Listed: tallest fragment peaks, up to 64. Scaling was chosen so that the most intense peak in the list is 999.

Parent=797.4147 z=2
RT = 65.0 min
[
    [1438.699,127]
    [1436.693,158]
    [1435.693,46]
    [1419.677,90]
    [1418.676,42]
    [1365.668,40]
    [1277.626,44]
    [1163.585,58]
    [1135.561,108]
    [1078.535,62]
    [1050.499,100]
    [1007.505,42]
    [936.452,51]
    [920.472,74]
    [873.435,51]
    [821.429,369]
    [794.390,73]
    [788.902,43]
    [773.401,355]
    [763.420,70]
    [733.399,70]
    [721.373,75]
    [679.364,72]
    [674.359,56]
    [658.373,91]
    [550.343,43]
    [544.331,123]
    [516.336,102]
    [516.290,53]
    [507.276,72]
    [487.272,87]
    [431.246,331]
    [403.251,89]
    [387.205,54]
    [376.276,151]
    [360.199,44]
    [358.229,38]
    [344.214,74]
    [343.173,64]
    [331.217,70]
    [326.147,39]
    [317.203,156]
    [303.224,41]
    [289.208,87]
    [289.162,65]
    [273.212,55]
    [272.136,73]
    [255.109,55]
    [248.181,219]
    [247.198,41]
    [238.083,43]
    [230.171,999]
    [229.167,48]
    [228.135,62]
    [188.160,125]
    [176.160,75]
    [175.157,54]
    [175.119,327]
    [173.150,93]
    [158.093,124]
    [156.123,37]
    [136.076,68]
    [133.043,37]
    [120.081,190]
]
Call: [TMT6plex]-SNINDFSAGVANR [0.99]
Modified residues: a TMT 6/10/11-plex tag on the N-terminus
Chemical formula: C64[13C]4H109N20[15N]O23
Calculated mass: 1592.8110 Da
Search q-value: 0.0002
Neutral mass: 1592.815 Da
Stretches of unproven order: none
Fragment annotation: y1 = 175.12, y2 = 289.16, y3 = 360.20, y5 = 516.29, y7 = 674.36, y8 = 821.43, y9 = 936.45, y10 = 1050.50, y11 = 1163.59, y12 = 1277.63, b1 = 317.20, b2 = 431.25, b3 = 544.33, b4 = 658.37, b5 = 773.40, b6 = 920.47, b7 = 1007.51, b8 = 1078.54, b9 = 1135.56, y1-NH3 = 158.09, y2-NH3 = 272.14, y3-NH3 = 343.17, a1 = 289.21, a2 = 403.25, a3 = 516.34, precursor-NH3 2+ = 788.90, internal NI = 228.14, Imm-F = 120.08, cleaved tag = 230.17

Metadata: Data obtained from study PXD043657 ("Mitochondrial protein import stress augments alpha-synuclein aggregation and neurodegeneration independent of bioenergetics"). Material from Mus musculus was analysed. Protease: trypsin. Acquisition was done on Orbitrap Fusion Lumos.